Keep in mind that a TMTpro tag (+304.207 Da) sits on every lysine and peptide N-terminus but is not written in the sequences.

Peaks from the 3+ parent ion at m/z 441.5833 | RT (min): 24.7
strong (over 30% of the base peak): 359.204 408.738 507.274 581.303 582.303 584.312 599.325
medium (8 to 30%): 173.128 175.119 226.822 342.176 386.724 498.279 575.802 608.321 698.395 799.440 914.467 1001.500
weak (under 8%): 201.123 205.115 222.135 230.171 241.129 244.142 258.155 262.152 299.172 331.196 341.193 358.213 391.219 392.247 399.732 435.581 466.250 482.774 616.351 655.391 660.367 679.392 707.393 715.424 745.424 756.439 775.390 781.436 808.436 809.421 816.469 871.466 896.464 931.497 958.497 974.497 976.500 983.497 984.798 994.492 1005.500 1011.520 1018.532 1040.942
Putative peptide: SDTVTRPSR (0.99)
Mods: only the fixed ones
Chemical formula: C48[13C]7H96N16[15N]2O19
Error: +0.5 ppm
Intensity explained: 60%
Cleavages seen: 8 of 8
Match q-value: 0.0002
Neutral mass: 1321.728 Da
Residues whose order the peaks leave open: none
Interpreted peaks:
y1 175.119
y2 262.152
y3 359.204
y4^2 258.155
y5 616.351
y6 715.424
y6^2 358.213
y7 816.469
y7^2 408.738
y8 931.497
y8^2 466.250
b1 392.247
b2 507.274
b3 608.321
b4 707.393
b5 808.436
b6^2 482.774
y2-H2O 244.142
y3-H2O 341.193
y3-NH3 342.176
y4-NH3 498.279
y5-NH3 599.325
y6-NH3 698.395
y7-NH3 799.440
y7-H2O^2 399.732
y8-NH3 914.467
a4 679.392
prec-H2O^3 435.581
TV-CO internal 173.128
TV internal 201.123

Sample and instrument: The digestion used trypsin. The mass spectrometer used for acquisition was Orbitrap Fusion Lumos.